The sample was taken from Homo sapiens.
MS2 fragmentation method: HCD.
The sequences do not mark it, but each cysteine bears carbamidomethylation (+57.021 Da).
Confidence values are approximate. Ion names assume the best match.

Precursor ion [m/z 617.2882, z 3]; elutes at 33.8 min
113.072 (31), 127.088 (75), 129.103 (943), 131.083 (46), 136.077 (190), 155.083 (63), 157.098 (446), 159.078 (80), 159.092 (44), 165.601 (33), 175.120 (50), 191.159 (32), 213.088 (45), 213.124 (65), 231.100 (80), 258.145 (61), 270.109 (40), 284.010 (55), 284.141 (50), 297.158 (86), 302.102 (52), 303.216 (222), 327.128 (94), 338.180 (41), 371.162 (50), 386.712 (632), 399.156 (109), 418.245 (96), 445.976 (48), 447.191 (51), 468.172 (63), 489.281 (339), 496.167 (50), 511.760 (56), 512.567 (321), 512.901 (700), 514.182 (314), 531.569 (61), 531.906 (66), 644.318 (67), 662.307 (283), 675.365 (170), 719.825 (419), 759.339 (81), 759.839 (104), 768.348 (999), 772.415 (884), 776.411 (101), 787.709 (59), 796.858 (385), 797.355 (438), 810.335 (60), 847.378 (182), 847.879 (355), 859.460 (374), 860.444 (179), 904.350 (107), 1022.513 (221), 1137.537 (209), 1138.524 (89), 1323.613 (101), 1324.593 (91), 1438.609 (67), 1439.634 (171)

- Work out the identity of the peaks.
  303.216 y2 +RK, 418.245 y3 +D, 489.281 y4 +A, 675.365 y5 +W, 772.415 y6 +P, 386.712 y6++, 1022.513 y8 +YS, 511.760 y8++, 1137.537 y9 +D, 1323.613 y11 +GE, 662.307 y11++, 719.825 y12++ +D, 768.348 y13++ +P, 796.858 y14++ +G, 847.378 y15++ +T, 157.098 b2 +GV, 258.145 b3 +T, 759.339 y13-H2O++, 759.839 y13-NH3++, 297.158 b4-H2O, 810.335 b9-H2O, 129.103 a2, 127.088 internal GP-CO, 131.083 internal TG-CO, 155.083 internal GP, 159.078 internal TG, 213.088 internal PD, 270.109 internal GPD, 284.141 internal PW, 302.102 internal DGE, 371.162 internal TGPD, 399.156 internal PDGE, 514.182 internal PDGED, 136.077 Y immonium, 159.092 W immonium, 797.355 y14++ isotope, 847.879 y15++ isotope

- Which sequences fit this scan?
  GVTGPDGEDYSPWADRK
Confidence in the match: 99%
Could also be: none

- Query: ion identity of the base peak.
  m/z 768.348 is identified as y13++, representing the last 13 residues (PDGEDYSPWADRK), charge 2+.